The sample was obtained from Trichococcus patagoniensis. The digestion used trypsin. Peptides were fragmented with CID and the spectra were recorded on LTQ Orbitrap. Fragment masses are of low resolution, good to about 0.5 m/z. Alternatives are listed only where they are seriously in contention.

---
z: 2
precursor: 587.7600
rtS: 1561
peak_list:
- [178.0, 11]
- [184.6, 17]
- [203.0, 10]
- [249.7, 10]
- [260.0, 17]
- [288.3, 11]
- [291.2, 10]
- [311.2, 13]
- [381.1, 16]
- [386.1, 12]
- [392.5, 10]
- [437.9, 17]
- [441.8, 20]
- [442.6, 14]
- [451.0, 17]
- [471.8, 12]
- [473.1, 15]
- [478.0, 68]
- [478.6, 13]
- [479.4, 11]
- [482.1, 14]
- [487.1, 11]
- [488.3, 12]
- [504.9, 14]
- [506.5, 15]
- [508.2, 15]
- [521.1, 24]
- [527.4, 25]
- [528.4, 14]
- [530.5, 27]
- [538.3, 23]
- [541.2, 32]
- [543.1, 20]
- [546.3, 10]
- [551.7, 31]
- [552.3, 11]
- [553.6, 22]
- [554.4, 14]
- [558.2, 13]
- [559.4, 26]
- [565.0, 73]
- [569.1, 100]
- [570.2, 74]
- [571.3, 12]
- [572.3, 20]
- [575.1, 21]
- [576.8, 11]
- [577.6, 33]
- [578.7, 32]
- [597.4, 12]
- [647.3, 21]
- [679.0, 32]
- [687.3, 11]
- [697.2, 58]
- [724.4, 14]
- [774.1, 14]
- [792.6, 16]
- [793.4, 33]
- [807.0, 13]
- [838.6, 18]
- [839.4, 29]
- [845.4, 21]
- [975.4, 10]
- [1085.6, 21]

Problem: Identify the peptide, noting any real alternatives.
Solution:
* DGYDFVPM(ox)SK - 0.99

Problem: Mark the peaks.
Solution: 381.1 y3 | 451.0 b4 | 478.0 y4 | 697.2 b6 | 724.4 y6 | 839.4 y7

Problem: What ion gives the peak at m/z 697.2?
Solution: m/z 697.2 is b6: the first 6 residues (DGYDFV), charge 1+.

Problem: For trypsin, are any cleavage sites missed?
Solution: Count: 0.

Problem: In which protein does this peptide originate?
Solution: Carbon starvation protein CstA (C8U37_12813, A0A2T5I9I1), residues 41 to 50.